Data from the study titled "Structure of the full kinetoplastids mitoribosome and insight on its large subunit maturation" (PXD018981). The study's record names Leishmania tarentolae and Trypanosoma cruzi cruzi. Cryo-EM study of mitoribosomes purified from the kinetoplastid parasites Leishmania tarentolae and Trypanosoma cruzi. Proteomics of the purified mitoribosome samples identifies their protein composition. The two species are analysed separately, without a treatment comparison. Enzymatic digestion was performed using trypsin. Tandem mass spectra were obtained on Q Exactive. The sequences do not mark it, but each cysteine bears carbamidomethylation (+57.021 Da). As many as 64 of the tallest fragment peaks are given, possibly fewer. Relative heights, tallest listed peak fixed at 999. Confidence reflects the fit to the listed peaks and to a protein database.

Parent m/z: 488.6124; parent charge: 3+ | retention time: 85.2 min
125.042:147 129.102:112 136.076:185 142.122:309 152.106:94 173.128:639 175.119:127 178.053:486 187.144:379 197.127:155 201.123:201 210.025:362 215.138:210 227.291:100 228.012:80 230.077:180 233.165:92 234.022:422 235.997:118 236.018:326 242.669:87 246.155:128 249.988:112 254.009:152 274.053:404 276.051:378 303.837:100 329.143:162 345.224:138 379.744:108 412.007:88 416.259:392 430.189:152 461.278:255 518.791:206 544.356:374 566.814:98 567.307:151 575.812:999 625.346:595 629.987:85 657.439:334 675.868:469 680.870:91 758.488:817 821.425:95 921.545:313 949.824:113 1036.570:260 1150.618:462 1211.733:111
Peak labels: 175.12 [y1], 246.16 [y2], 345.22 [y3], 416.26 [y4], 544.36 [y5], 657.44 [y6], 758.49 [y7], 379.74 [y7++], 921.55 [y8], 461.28 [y8++], 1036.57 [y9], 518.79 [y9++], 1150.62 [y10], 575.81 [y10++], 625.35 [y11++], 675.87 [y12++], 215.14 [b2], 566.81 [y10-H2O++], 567.31 [y10-NH3++], 197.13 [b2-H2O], 187.14 [a2], 173.13 [TV-CO internal], 201.12 [TV internal], 230.08 [ND internal], 329.14 [VND internal], 430.19 [TVND internal], 136.08 [Y immonium]
Interpretation: ITVNDYTIKAVAR 99%
Modifications: none; Formula: C65H110N18O20; Bond coverage: 12 of 12; Residues the ladder does not order: none